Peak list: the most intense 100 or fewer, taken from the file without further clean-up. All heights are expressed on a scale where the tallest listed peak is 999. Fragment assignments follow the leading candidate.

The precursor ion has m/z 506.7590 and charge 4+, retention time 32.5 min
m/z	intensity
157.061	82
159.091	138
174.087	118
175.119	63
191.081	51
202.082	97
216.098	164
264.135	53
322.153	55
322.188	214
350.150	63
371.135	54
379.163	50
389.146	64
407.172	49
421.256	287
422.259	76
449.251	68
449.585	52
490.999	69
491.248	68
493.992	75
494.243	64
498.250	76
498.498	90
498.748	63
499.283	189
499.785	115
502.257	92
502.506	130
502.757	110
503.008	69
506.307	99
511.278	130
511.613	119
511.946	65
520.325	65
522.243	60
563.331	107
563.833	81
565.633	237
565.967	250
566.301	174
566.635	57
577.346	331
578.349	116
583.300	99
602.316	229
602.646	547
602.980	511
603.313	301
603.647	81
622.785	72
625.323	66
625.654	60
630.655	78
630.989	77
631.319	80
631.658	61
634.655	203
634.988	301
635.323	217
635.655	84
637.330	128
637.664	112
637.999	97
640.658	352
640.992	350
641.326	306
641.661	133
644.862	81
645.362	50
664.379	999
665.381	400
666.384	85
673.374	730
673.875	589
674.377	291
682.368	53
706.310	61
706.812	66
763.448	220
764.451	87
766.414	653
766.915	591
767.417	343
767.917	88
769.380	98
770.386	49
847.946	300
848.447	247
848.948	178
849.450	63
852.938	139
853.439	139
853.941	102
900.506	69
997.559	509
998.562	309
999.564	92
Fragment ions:
159.091	imm W
174.087	a2
175.119	y1
202.082	b2
216.098	int SQ
322.153	int YW-CO
322.188	y2
350.150	int YW
379.163	int SQY
407.172	int YWG
421.256	y3
422.259	y3 13C
449.251	y12+++
449.585	y12+++ 13C
499.283	y9++
499.785	y9++ 13C
502.257	p-H2O++++
502.506	p-NH3++++
502.757	p-NH3++++ 13C
503.008	p-NH3++++ 13C2
511.278	y13+++
511.613	y13+++ 13C
511.946	y13+++ 13C2
520.325	y4
563.331	y10++
563.833	y10++ 13C
565.633	y14+++
565.967	y14+++ 13C
566.301	y14+++ 13C2
566.635	y14+++ 13C3
577.346	y5
578.349	y5 13C
622.785	b10-NH3++
637.330	y16+++
637.664	y16+++ 13C
637.999	y16+++ 13C2
644.862	y11++
645.362	y11++ 13C
664.379	y6
665.381	y6 13C
666.384	y6 13C2
673.374	y12++
673.875	y12++ 13C
674.377	y12++ 13C2
763.448	y7
764.451	y7 13C
766.414	y13++
766.915	y13++ 13C
767.417	y13++ 13C2
767.917	y13++ 13C3
847.946	y14++
848.447	y14++ 13C
848.948	y14++ 13C2
849.450	y14++ 13C3
900.506	y8
997.559	y9
998.562	y9 13C
999.564	y9 13C2
Suggested sequence: NSQYWGYKPHVSGVVFR - very strong
Elemental formula: C95H134N26O24 | Precursor error: +0.2 ppm | Matched intensity: 66% | Backbone bonds with an ion: 16 of 16 | Measured neutral mass: 2023.007 Da | Residues the ladder does not order: none

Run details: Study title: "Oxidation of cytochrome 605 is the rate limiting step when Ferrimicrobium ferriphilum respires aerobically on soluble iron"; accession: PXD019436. Species of origin: Ferrimicrobium acidiphilum DSM 19497. Sample conditions: strain: DSM 19497; material: cells. Cleavage enzyme: trypsin. Fragmentation was carried out by HCD, with Orbitrap Fusion as the instrument.